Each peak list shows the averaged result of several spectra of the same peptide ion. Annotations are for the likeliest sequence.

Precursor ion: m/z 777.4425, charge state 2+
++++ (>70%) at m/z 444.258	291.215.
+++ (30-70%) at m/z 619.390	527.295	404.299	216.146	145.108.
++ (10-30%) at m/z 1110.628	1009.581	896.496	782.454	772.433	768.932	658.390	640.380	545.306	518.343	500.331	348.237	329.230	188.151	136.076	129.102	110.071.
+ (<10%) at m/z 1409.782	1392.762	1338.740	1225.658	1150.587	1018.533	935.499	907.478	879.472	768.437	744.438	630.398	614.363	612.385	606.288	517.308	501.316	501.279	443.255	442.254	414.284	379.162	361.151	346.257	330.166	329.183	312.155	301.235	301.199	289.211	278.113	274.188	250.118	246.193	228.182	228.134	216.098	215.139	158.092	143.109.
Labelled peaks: 291.215 y1, 404.299 y2, 518.343 y3, 619.390 y4, 782.454 y5, 896.496 y6, 1009.581 y7, 1110.628 y8, 1225.658 y9, 1338.740 y10, 216.146 b1, 329.230 b2, 444.258 b3, 545.306 b4, 658.390 b5, 772.433 b6, 935.499 b7, 1150.587 b9, 274.188 y1-NH3, 500.331 y3-H2O, 501.316 y3-NH3, 879.472 y6-NH3, 527.295 b4-H2O, 640.380 b5-H2O, 1018.533 b8-H2O, 188.151 a1, 301.235 a2, 517.308 a4, 630.398 a5, 744.438 a6, 768.437 precursor-H2O(2+), 768.932 precursor-NH3(2+), 215.139 int. TL, 216.098 int. TN, 228.134 int. LN, 250.118 int. NY-CO, 278.113 int. NY, 312.155 int. LDT-H2O, 329.183 int. TLN, 330.166 int. LDT, 361.151 int. NYT-H2O, 379.162 int. NYT, 443.255 int. LDTL, 136.076 immonium Y, 145.108 intact tag
Best candidate: [+144.1021]-ALDTLNYTNIK[+144.1021] (secure)
Modified residues: an iTRAQ 4-plex tag on the N-terminus and an iTRAQ 4-plex tag on K11
Theoretical neutral mass: 1552.8704 Da
Explained intensity: 87%
Order not shown by the fragments: none

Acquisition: The biological source of the sample is Plasmodium falciparum. The spectra were recorded with HCD fragmentation.